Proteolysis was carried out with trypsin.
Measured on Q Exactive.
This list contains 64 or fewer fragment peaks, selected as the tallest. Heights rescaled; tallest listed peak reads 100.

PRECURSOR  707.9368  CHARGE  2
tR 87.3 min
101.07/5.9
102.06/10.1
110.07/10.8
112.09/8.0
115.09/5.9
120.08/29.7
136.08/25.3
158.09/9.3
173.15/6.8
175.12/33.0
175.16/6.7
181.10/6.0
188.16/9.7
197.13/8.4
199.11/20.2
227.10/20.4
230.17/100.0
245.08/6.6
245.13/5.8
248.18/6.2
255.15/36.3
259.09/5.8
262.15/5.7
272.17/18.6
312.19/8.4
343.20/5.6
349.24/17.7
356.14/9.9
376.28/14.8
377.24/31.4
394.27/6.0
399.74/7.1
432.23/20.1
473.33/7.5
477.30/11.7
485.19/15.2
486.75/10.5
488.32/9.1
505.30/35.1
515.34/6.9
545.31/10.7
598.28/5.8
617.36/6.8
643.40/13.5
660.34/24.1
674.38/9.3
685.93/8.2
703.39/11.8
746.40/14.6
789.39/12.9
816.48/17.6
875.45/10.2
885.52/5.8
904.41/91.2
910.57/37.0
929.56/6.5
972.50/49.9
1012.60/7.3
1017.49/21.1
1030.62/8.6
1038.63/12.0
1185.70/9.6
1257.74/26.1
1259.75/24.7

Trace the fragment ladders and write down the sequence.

The precursor m/z of 707.9368 at charge 2+ translates to a neutral mass of 1413.859 Da.

y ions in order from the C-terminus, measured from water plus a proton (19.018):
y1 175.12: +156.10 = R
y2 272.17: +97.05 = P
y(n) 910.57: +638.40 = a gap that this step does not resolve
y(n) 1038.63: +128.06 = Q
Delta mass, final y ion to intact peptide (MH+): 376.24 = F with the terminal +229.16

We read the b series from the N-terminus, starting from a proton (1.007):
b1 377.24: +376.23 = F with the terminal +229.16
b2 505.30: +128.06 = Q
b4 703.39: +198.09 = possibly P + T (order not shown)
b5 816.48: +113.09 = L/I
b6 929.56: +113.08 = L/I
b7 1030.62: +101.06 = T
Interval from the last b ion to the full peptide (MH+ less H2O): 366.24 = a gap that this step does not resolve

Across the two ladders, b 1030.62 to the complement of y 272.17: 113.08 = L/I

So far the sequence reads [TMT6plex]-FQ<198.09>LLTLPR, with masses in place of the unread parts. Mass does not tell L from I, so L stands for either.

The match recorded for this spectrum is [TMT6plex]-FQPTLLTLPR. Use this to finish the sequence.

The gap of 198.09 is PT, calculated 198.100.
The whole peptide comes to 1413.855 Da, against 1413.859 measured.

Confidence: 99%
What each peak is: 175.12: y1 +R, 272.17: y2 +P, 910.57: y8, 1038.63: y9 +Q, 377.24: b1 +[TMT6plex]-F, 505.30: b2 +Q, 703.39: b4 +PT, 816.48: b5 +L, 929.56: b6 +L, 1030.62: b7 +T, 158.09: y1-NH3, 255.15: y2-NH3, 1012.60: b7-H2O, 349.24: a1, 477.30: a2, 312.19: internal-PTL, 101.07: imm. Q, 112.09: imm. R-NH3, 120.08: imm. F, 230.17: intact tag